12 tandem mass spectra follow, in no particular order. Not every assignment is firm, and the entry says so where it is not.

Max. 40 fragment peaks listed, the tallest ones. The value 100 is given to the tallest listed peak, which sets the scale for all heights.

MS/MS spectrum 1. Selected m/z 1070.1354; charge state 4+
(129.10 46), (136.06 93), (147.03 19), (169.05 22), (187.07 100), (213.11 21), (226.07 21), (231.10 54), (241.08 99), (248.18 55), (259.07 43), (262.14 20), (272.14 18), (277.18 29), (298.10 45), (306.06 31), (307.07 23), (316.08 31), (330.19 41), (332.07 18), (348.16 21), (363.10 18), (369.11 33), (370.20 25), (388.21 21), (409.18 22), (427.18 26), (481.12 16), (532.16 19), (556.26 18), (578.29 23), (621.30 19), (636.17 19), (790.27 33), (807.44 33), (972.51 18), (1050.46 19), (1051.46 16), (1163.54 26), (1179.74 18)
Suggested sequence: unassigned

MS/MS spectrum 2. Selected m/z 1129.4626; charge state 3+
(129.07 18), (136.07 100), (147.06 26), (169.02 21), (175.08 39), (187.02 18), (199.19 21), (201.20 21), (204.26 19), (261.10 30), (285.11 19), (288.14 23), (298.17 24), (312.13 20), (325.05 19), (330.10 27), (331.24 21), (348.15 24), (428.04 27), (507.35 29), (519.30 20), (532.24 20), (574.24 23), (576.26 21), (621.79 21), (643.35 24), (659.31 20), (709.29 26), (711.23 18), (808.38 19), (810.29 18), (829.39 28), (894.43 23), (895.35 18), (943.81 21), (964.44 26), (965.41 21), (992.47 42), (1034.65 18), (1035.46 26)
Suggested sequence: unidentified

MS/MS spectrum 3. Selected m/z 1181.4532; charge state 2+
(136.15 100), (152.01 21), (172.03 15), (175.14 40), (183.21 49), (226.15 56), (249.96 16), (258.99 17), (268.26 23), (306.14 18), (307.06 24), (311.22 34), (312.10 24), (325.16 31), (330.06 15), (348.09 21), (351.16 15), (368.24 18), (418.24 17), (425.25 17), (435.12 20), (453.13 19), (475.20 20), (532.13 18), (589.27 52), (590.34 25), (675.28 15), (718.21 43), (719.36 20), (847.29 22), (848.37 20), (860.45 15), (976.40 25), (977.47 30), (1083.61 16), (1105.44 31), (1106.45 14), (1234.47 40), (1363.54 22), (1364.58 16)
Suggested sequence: AGPLGGSS[Phospho]YEEEEEEEGGGGGER
Estimated probability: 0.55
Other possibilities: AGPLGGS[Phospho]SYEEEEEEEGGGGGER (0.40)
Protein match: Nectin-1 (Nectin1, Q9JKF6)
Residues: 427-449
Taxon: Mus musculus
Labelled peaks (best match):
136.15 → Y immonium
175.14 → y1+
226.15 → b3+
311.22 → a4+
368.24 → a5+
418.24 → y4+
425.25 → a6+
435.12 → b6-H2O+
453.13 → b6+
475.20 → y5+
532.13 → y6+
589.27 → y7+
590.34 → y7+ isotope
718.21 → y8+
719.36 → y8+ isotope
847.29 → y9+
976.40 → y10+
1105.44 → y11+
1106.45 → y11+ isotope
1234.47 → y12+
1363.54 → y13+
1364.58 → y13+ isotope

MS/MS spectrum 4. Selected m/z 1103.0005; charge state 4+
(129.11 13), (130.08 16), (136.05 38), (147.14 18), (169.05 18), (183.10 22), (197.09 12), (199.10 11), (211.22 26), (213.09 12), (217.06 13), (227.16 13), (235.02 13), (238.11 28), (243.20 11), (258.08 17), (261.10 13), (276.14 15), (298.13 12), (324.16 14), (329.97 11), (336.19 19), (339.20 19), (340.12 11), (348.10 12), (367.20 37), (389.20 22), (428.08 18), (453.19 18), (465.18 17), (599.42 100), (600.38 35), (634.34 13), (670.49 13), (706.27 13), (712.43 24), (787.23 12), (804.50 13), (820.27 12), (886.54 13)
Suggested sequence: no reliable match

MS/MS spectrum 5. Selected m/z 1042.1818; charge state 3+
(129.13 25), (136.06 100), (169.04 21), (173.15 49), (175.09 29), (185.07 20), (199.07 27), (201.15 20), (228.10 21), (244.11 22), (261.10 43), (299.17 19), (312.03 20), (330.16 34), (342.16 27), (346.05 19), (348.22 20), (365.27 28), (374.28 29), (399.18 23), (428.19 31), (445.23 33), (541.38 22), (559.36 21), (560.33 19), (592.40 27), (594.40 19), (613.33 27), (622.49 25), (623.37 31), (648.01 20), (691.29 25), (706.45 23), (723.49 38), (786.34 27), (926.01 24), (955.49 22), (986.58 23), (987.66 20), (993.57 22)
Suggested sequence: unidentified

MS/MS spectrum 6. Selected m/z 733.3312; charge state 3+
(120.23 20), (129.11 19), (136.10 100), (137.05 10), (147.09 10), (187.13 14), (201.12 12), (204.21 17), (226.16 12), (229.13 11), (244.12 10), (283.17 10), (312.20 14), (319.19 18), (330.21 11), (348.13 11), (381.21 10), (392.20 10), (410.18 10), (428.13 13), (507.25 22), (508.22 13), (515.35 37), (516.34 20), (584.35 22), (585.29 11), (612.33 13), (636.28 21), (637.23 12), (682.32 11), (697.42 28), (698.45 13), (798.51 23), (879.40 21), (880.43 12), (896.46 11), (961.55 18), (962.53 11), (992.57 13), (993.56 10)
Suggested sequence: DKPMYDEIFYTLS[Phospho]PVDGK
Estimated probability: 0.99
Theoretical neutral mass: 2196.9690 Da
Intensity explained: 65%
Protein match: EH domain-containing protein 3 (Ehd3, Q9QXY6)
Residues: 444-461
Taxon: Mus musculus
Labelled peaks:
120.23 → F immonium
136.10 → Y immonium
147.09 → y1+
187.13 → y2-NH3+
204.21 → y2+
226.16 → b2-H2O+
244.12 → b2+
319.19 → y3+
515.35 → y5+
584.35 → y6-H3PO4+
585.29 → y6-H3PO4+ isotope
682.32 → y6+
697.42 → y7-H3PO4+
698.45 → y7-H3PO4+ isotope
798.51 → y8-H3PO4+
879.40 → b7+
880.43 → b7+ isotope
896.46 → y8+
961.55 → y9-H3PO4+
962.53 → y9-H3PO4+ isotope
992.57 → b8+
993.56 → b8+ isotope

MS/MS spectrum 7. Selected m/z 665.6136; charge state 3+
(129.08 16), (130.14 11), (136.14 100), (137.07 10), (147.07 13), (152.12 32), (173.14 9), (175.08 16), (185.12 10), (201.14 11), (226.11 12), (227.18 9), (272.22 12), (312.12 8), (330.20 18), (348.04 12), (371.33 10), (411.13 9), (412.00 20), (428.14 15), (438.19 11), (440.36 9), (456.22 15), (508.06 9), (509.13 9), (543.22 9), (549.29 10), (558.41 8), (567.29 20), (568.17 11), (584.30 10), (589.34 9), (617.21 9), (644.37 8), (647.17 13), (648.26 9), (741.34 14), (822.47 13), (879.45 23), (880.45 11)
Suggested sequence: unassigned

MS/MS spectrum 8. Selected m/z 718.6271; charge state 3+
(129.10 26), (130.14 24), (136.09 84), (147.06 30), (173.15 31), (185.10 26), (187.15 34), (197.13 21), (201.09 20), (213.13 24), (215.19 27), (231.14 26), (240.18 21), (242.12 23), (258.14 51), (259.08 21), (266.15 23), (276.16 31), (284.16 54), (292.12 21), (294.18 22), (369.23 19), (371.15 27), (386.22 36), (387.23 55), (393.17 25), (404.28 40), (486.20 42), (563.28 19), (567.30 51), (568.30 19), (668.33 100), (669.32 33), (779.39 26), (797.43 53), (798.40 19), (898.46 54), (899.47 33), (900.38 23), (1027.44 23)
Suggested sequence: unknown

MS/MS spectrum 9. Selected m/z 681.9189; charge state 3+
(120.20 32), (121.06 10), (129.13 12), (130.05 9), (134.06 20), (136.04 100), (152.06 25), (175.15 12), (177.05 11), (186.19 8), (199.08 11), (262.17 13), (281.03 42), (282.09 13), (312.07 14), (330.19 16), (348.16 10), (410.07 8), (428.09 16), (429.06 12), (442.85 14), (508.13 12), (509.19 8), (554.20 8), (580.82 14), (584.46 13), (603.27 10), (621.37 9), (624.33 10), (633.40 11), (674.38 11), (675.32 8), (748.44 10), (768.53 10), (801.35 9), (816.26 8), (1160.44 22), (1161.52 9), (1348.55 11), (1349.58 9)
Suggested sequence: KEESEES[Phospho]EDDMGFGLFD
Estimated probability: 0.80
Other possibilities: KEES[Phospho]EESEDDMGFGLFD (0.20)
Protein match: Large ribosomal subunit protein P1 (Rplp1, P47955)
Residues: 98-114
Taxon: Mus musculus
Labelled peaks (best match):
120.20 → F immonium
134.06 → y1+
281.03 → y2+
580.82 → b10-H3PO4++
603.27 → b5+
748.44 → b13-H3PO4++
801.35 → b7-H3PO4+
1160.44 → b10-H3PO4+
1161.52 → b10-H3PO4+ isotope
1348.55 → b12-H3PO4+
1349.58 → b12-H3PO4+ isotope

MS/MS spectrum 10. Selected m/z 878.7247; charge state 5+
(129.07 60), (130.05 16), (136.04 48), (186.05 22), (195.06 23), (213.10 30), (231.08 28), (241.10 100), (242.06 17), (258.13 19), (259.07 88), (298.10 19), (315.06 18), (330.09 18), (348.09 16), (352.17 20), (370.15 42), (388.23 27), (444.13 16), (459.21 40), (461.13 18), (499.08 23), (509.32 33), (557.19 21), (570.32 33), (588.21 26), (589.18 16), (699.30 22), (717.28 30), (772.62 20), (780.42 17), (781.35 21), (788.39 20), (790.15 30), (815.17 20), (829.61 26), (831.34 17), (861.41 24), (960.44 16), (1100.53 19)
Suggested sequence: not identified

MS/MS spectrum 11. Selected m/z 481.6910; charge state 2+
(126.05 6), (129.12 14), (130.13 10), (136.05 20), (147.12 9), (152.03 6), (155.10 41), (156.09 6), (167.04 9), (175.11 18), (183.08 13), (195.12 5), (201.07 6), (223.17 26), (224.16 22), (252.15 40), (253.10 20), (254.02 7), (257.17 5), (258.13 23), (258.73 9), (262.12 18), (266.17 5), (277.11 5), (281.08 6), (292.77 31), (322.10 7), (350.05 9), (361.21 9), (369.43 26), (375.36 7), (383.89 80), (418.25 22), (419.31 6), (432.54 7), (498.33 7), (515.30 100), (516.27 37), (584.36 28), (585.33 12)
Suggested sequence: unassigned

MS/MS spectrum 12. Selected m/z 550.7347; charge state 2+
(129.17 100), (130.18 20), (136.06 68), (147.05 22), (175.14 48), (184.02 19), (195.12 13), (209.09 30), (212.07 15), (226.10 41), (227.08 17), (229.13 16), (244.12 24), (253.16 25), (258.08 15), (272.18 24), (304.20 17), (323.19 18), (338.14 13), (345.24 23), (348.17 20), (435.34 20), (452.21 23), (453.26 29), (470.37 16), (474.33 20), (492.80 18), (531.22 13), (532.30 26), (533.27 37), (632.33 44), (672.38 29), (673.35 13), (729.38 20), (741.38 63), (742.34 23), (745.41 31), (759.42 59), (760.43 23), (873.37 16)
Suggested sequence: DKS[Phospho]SEEAVR
Estimated probability: 0.55
Other possibilities: DKSS[Phospho]EEAVR (0.45)
Protein match: Tubulin polymerization-promoting protein (Tppp, Q7TQD2)
Residues: 129-137
Taxon: Mus musculus
Labelled peaks (best match):
175.14 → y1+
226.10 → b2-H2O+
244.12 → b2+
345.24 → y3+
474.33 → y4+
672.38 → y6-H2O+
673.35 → y6-H2O+ isotope
729.38 → b7-H3PO4+
759.42 → y7-H3PO4+
760.43 → y7-H3PO4+ isotope

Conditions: The material is from Mus musculus. Tandem mass spectra were obtained on Orbitrap Fusion Lumos. Fragment m/z values are accurate only to about 0.5.